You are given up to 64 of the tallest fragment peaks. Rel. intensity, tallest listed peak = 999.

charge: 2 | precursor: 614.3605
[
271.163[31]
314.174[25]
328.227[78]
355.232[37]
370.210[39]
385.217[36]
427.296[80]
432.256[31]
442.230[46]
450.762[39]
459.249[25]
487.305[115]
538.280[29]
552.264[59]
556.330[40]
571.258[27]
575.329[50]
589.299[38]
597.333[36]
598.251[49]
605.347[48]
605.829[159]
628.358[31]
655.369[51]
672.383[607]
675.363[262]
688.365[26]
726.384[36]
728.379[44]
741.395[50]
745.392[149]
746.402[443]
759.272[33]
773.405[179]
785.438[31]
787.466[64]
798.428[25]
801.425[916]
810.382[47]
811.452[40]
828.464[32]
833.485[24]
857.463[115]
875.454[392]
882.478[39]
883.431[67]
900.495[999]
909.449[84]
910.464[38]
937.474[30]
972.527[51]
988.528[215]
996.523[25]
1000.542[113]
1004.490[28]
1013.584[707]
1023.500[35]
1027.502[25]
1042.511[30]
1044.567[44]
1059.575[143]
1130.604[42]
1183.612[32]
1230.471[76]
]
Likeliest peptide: TLIVEGQAQLR (prob. 99%)
Calculated monoisotopic mass: 1226.6983 Da
Precursor error: +6.6 ppm
Cleavages seen: 5 of 10
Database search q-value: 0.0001
Order taken from the database: T1-L2, G6-Q7, A8-R11
Assigned peaks: 487.305 [y4], 672.383 [y6], 801.425 [y7], 900.495 [y8], 1013.584 [y9], 328.227 [b3], 427.296 [b4], 556.330 [b5], 655.369 [y6-NH3], 882.478 [y8-H2O], 442.230 [y8-NH3 2+], 605.347 [prec-H2O 2+]
Probably mixed in: ALANLGVNVDNK, 2+, precursor 614.34. Ions: 370.210 [b4], 589.299 [y5], 688.365 [y6], 745.392 [y7]

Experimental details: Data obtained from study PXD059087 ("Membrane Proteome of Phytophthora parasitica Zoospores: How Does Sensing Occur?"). The analysed material came from Phytophthora nicotianae. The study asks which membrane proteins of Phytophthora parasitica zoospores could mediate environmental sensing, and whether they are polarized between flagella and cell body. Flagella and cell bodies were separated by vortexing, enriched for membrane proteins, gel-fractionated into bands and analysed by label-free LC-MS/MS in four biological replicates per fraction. Flagella and cell bodies separated, membrane proteins enriched (Mem-PER kit), SDS-PAGE gel bands trypsin-digested, C18 desalted; nanoElute C18 Aurora column, timsTOF Pro, positive DDA-PASEF, PEAKS label-free quantification. Sample conditions: material: zoospore flagella membrane fraction; time: zoospore stage; medium: V8 liquid medium, then 2% water agar for 7 days, zoospores released in water; extract: membrane-enriched (Mem-PER), SDS-PAGE gel band in-gel tryptic digest. Proteolytic enzyme: trypsin. Run on timsTOF Pro.